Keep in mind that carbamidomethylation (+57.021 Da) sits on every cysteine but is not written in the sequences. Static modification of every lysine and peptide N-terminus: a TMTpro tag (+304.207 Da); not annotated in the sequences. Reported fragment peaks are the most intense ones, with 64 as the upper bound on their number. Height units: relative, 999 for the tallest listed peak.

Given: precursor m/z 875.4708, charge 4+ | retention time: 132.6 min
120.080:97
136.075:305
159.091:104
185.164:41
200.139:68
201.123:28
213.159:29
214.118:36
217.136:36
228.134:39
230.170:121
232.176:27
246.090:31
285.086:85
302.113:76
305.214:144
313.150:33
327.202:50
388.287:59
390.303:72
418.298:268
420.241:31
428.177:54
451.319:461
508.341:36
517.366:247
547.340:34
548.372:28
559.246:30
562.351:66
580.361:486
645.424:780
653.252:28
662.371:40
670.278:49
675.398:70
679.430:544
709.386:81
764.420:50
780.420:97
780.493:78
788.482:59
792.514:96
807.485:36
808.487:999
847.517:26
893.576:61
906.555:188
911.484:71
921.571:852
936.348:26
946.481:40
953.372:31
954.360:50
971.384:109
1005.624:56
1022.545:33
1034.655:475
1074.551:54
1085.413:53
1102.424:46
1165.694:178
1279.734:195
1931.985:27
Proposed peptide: LVQYLLMNPTNDGGQWDMLVNIVEK
How sure: 99%
Mods: only the fixed ones; Chemical formula: C145[13C]14H254N34[15N]4O45S2; Theoretical neutral mass: 3497.8548 Da; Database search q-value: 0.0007; Protein match: Bleomycin hydrolase (Blmh, Q8R016); Residues: 132-156; Neutral mass: 3497.854 Da; Residues whose order the peaks leave open: P9-L19
Fragment ions: {"808.487": "b4", "921.571": "b5", "645.424": "b3", "679.430": "y3", "580.361": "y2", "1034.655": "b6", "451.319": "y1", "136.075": "imm. Y", "418.298": "b1", "517.366": "b2", "1279.734": "b8", "906.555": "y5", "1165.694": "b7", "305.214": "tag ion", "159.091": "imm. W", "792.514": "y4", "780.493": "a4", "302.113": "int. WD", "390.303": "a1", "200.139": "int. VQ-CO", "562.351": "y2-H2O", "893.576": "a5", "1005.624": "y6", "428.177": "int. PTND", "327.202": "int. LVN", "185.164": "int. LV-CO", "228.134": "int. VQ", "214.118": "int. VN", "313.150": "int. NPT", "246.090": "int. MN", "213.159": "int. LV", "1931.985": "b15-NH3"}

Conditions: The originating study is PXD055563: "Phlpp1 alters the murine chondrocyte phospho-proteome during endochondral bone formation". In terms of species, the sample is from Mus musculus. Conditions of this sample: material: chondrocytes; extract: total protein (unenriched); fraction: 09. The protease here was trypsin. Instrument used: Orbitrap Fusion Lumos.